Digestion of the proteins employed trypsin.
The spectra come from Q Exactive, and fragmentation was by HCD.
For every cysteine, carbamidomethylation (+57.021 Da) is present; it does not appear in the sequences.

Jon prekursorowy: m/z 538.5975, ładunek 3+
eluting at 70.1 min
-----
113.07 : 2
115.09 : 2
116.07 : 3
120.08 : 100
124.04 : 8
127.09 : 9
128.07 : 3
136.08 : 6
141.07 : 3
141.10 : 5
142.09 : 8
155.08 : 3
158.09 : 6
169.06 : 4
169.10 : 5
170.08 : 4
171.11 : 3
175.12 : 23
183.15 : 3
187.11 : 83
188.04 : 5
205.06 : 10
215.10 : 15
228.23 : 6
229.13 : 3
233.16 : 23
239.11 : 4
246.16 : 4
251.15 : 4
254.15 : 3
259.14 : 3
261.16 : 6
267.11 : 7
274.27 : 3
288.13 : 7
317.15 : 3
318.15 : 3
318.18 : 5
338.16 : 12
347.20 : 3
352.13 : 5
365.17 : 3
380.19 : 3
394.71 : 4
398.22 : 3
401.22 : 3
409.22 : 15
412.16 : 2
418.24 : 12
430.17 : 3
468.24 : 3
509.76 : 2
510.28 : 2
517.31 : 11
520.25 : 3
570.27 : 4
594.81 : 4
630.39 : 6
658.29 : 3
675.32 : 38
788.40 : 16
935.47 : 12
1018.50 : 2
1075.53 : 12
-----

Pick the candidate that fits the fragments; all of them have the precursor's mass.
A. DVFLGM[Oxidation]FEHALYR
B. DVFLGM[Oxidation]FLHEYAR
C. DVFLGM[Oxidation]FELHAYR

Final answer: B, DVFLGM[Oxidation]FLHEYAR. How many b and y ions does each candidate match? 7 for A, 11 for B and 8 for C.

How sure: 0.99
Identified fragments: 175.12: y1, 246.16: y2, 409.22: y3, 675.32: y5, 338.16: y5 2+, 788.40: y6, 394.71: y6 2+, 935.47: y7, 468.24: y7 2+, 570.27: y9 2+, 215.10: b2, 158.09: y1-NH3, 229.13: y2-NH3, 520.25: y4-H2O, 658.29: y5-NH3, 1018.50: y8-CH4SO, 1075.53: y9-CH4SO, 187.11: a2, 171.11: internal-LG, 205.06: internal-GM[Oxidation], 233.16: internal-FL-CO, 239.11: internal-HE-CO, 251.15: internal-LH, 261.16: internal-FL, 267.11: internal-HE, 318.15: internal-LGM[Oxidation], 318.18: internal-FLG, 352.13: internal-GM[Oxidation]F, 380.19: internal-LHE, 398.22: internal-FLH, 412.16: internal-HEY-H2O, 430.17: internal-HEY, 120.08: imm. F, 136.08: imm. Y